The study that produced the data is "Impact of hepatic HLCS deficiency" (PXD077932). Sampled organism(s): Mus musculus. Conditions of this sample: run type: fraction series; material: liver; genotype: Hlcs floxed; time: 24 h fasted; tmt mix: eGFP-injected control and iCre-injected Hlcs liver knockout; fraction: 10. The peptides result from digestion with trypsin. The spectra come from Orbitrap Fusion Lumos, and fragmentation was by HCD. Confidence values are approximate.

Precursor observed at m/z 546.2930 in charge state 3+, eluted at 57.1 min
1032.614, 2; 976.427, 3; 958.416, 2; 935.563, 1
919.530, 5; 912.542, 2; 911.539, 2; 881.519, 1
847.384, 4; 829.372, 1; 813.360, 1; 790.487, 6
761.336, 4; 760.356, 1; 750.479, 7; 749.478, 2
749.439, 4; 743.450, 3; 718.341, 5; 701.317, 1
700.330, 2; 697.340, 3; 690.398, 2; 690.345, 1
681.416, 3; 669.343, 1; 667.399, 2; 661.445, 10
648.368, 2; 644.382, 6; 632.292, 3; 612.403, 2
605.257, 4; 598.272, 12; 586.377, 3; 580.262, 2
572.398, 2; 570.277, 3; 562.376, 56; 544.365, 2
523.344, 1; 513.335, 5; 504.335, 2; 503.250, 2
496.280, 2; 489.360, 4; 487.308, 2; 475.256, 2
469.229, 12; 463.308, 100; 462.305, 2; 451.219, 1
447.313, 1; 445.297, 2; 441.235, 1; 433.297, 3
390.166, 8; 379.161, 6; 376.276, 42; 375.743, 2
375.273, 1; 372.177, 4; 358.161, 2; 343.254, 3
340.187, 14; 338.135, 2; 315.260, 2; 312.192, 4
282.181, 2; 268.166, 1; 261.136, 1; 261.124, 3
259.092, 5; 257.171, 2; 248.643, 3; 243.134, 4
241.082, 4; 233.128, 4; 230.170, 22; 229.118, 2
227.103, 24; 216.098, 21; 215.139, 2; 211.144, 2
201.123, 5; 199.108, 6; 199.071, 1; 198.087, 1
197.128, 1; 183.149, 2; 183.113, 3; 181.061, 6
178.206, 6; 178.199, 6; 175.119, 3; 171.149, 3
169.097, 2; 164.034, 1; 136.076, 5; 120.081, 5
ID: SQYPEIEEVVSK[+229.1629] [0.99]
Molecular formula: C70[13C]4H118N15[15N]O25; Theoretical neutral mass: 1635.8559 Da; Error: +0.8 ppm; Intensity explained: 74%; Cleavages seen: 9 of 11; Protein's organism: Mus musculus; Neutral mass: 1635.857 Da
Annotation: 136.076 is Imm-Y, 198.087 is b2-H2O, 199.071 is b2-NH3, 199.108 is int(PE-CO), 201.123 is int(EV-CO), 215.139 is int(EI-CO), 216.098 is b2, 227.103 is int(PE), 229.118 is int(EV), 230.170 is intact tag, 233.128 is int(YP-CO), 241.082 is int(EE-H2O), 243.134 is int(EI), 259.092 is int(EE), 261.124 is int(YP), 340.187 is int(PEI), 358.161 is int(EEV), 372.177 is int(EIE), 376.276 is y1, 379.161 is b3, 390.166 is int(YPE), 445.297 is y2-H2O, 463.308 is y2, 469.229 is int(PEIE), 503.250 is int(YPEI), 544.365 is y3-H2O, 562.376 is y3, 598.272 is int(PEIEE), 605.257 is b5, 661.445 is y4, 690.345 is a6, 697.340 is int(PEIEEV), 700.330 is b6-H2O, 701.317 is b6-NH3, 718.341 is b6, 790.487 is y5, 829.372 is b7-H2O, 847.384 is b7, 919.530 is y6, 958.416 is b8-H2O, 976.427 is b8, 1032.614 is y7